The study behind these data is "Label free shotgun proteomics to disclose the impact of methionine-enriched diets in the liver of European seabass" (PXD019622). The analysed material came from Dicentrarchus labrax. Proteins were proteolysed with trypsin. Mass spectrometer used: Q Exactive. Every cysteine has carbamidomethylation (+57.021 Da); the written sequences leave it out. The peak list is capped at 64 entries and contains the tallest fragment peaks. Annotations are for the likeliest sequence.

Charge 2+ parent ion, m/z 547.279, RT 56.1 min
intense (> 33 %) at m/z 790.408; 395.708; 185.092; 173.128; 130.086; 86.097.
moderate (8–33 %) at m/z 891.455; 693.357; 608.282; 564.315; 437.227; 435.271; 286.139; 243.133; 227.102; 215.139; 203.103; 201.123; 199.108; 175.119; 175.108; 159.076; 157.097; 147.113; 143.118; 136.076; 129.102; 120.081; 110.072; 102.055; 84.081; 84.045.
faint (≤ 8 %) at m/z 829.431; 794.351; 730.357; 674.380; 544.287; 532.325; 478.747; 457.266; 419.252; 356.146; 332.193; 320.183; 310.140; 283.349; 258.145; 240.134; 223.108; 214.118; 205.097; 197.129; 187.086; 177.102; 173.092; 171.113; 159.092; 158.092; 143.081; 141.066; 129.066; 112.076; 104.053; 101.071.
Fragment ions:
immonium L/I	86.097
y6	790.408
b2-18	185.092
y6(2+)	395.708
y4	564.315
immonium E-18	84.045
y5	693.357
a2	175.108
b3-18	286.139
immonium F	120.081
y1	175.119
immonium E	102.055
y7-18(2+)	437.227
b2	203.103
TP internal	199.108
y7	891.455
y3	435.271
PE internal	227.102
TP-28 internal	171.113
y1-17	158.092
PEE internal	356.146
Potential peptides:
#1 TTTPEEFIR (prob. 0.99)
Mods: none; Explained intensity: 54%